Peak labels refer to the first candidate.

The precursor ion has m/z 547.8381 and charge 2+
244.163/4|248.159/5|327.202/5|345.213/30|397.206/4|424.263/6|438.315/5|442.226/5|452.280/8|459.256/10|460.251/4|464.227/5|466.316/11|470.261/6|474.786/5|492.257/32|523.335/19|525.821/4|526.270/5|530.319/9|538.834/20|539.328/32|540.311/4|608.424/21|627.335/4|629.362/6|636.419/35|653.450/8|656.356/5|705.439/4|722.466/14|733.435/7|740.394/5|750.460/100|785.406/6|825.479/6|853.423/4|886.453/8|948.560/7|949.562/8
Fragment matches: y2 at 248.159, y3-H2O at 327.202, y3 at 345.213, b8^2 at 424.263, y4-NH3 at 442.226, y4 at 459.256, b4 at 466.316, b9^2 at 474.786, b5 at 523.335, prec-H2O^2 at 538.834, prec-NH3^2 at 539.328, a6 at 608.424, y6 at 629.362, b6 at 636.419, a7 at 722.466, b7-NH3 at 733.435, b7 at 750.460, y8 at 825.479, b9 at 948.560, b9 isotope at 949.562
Ranking:
1. RIPVGLNPTK 0.99
Chemical formula: C49H87N15O13
Precursor error: +0.8 ppm
Explained intensity: 72%
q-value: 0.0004
Precursor neutral mass: 1093.662 Da
Residues whose order the peaks leave open: R1-I2, P3-V4

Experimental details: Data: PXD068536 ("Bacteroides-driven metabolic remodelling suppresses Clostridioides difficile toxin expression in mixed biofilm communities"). Sample source (organism): Phocaeicola dorei CL02T00C15. The sample: strain: CL02T00C15; medium: SAB+ broth. The proteins had been digested by trypsin. MS used: timsTOF Pro.